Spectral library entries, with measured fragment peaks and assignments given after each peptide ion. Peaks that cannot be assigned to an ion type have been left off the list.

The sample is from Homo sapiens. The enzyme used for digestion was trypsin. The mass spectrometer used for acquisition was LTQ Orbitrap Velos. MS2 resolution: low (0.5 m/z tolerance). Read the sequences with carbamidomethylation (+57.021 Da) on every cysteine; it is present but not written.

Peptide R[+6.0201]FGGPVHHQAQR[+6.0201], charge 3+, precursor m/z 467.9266
181.0 ... 229 y1
323.2 ... 999 y5^2+
379.2 ... 390 b7^2+
380.2 ... 453 y3
508.3 ... 608 y4
511.9 ... 253 b9^2+
620.3 ... 642 b6 or y11^2+
645.3 ... 522 y5
757.3 ... 573 b7
758.3 ... 210 b7 isotope
Certainty: 98%

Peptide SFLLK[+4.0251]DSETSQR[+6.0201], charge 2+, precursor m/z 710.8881
207.0 ... 87 a2
235.0 ... 161 b2
330.1 ... 25 b3-H2O
348.1 ... 367 b3
396.2 ... 49 y3
433.2 ... 49 a4
461.2 ... 99 b4
480.5 ... 179 y8^2+
497.2 ... 206 y4
537.3 ... 224 y9^2+
593.9 ... 329 y10^2+
626.3 ... 75 y5
667.4 ... 102 y11^2+
690.2 ... 100 b6-H2O
701.6 ... 282 precursor-H2O^2+
795.4 ... 26 b7
810.3 ... 39 y7-H2O
828.3 ... 999 y7
829.3 ... 219 y7 isotope
906.5 ... 24 b8-H2O
924.4 ... 64 b8
925.4 ... 27 b8 isotope
942.4 ... 32 y8-H2O
960.4 ... 616 y8
961.4 ... 196 y8 isotope
1025.4 ... 19 b9
1073.5 ... 220 y9
1074.4 ... 76 y9 isotope
1186.5 ... 53 y10
1187.5 ... 25 y10 isotope
Certainty: 99%

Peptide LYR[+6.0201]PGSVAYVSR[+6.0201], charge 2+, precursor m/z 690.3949
249.1 ... 56 a2
251.1 ... 21 y2-NH3
277.1 ... 29 b2
421.2 ... 18 b3-H2O
422.1 ... 33 b3-NH3
439.2 ... 270 b3
440.2 ... 41 b3 isotope
471.3 ... 46 y9^2+
530.3 ... 30 y4
552.3 ... 81 y10^2+
575.3 ... 28 b5-H2O
601.3 ... 51 y5
681.0 ... 454 precursor-H2O^2+
779.3 ... 40 b7
787.4 ... 25 y7
822.4 ... 22 a8
844.3 ... 37 y8
850.3 ... 101 b8
851.4 ... 40 b8 isotope
923.4 ... 49 y9-H2O
941.4 ... 999 y9
942.4 ... 392 y9 isotope
1013.4 ... 140 b9
1014.4 ... 54 b9 isotope
1086.4 ... 64 y10-NH3
1087.5 ... 33 y10-NH3 isotope
1112.4 ... 111 b10
1113.4 ... 45 b10 isotope
1199.4 ... 108 b11
1200.4 ... 71 b11 isotope
Certainty: 99%

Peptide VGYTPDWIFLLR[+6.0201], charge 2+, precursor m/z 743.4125
294.1 ... 18 y2
320.1 ... 29 b3
393.1 ... 41 a4
403.1 ... 85 b4-H2O
407.3 ... 31 y3
421.1 ... 144 b4
422.1 ... 24 b4 isotope
500.2 ... 16 b5-H2O
533.3 ... 145 y8^2+
554.3 ... 117 y4
555.3 ... 18 y4 isotope
583.8 ... 155 y9^2+
633.3 ... 35 b6
656.5 ... 120 y10-H2O^2+
665.4 ... 45 y10^2+
667.4 ... 80 y5
684.9 ... 88 y11-H2O^2+
734.4 ... 496 precursor-H2O^2+
801.3 ... 28 b7-H2O
819.3 ... 22 b7
853.5 ... 53 y6
854.5 ... 23 y6 isotope
914.4 ... 43 b8-H2O
932.2 ... 41 b8
968.4 ... 40 y7
969.4 ... 16 y7 isotope
1065.5 ... 999 y8
1066.5 ... 292 y8 isotope
1166.5 ... 143 y9
1167.5 ... 55 y9 isotope
1305.5 ... 29 b11
1306.6 ... 15 b11 isotope
1386.6 ... 20 y11
Certainty: 99%